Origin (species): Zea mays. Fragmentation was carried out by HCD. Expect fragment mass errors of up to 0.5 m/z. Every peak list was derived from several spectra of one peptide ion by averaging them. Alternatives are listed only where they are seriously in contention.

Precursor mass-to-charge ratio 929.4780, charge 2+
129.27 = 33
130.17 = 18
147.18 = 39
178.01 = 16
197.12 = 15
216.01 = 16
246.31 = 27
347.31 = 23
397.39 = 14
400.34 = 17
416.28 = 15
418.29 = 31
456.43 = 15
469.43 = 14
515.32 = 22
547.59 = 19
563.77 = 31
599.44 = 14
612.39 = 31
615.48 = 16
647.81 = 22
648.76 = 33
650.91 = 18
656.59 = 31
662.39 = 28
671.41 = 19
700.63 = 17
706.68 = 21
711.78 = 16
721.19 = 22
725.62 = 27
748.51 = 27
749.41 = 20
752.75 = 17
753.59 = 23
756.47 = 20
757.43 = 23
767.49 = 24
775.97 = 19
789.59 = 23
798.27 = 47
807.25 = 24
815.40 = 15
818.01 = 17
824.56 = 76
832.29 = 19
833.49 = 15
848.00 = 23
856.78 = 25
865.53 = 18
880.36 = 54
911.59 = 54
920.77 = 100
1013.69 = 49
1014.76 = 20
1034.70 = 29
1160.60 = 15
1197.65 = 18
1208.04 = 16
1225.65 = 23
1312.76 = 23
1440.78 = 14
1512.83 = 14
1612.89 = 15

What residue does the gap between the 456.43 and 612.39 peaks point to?
The separation is 155.96, consistent with arginine (R) at residue mass 156.10.

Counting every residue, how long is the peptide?
18 residues.

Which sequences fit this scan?
VPMQRPDSGGSLSQATVK
ID confidence: very high
Other possibilities: nothing close

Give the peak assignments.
{"y1-H2O": 129.27, "y1": 147.18, "b2": 197.12, "y2": 246.31, "y3": 347.31, "y4-H2O": 400.34, "y4": 418.29, "b4": 456.43, "b5": 612.39, "y6-H2O": 615.48, "b14^2+": 721.19, "b15^2+": 756.47, "b7": 824.56, "b17^2+": 856.78, "y17^2+": 880.36, "b8": 911.59, "p-H2O^2+": 920.77, "y11": 1034.70, "b12": 1225.65, "b13": 1312.76, "b14": 1440.78, "b16": 1612.89}

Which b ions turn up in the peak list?
b2, b4, b5, b7, b8, b12, b13, b14, b15, b16 and b17.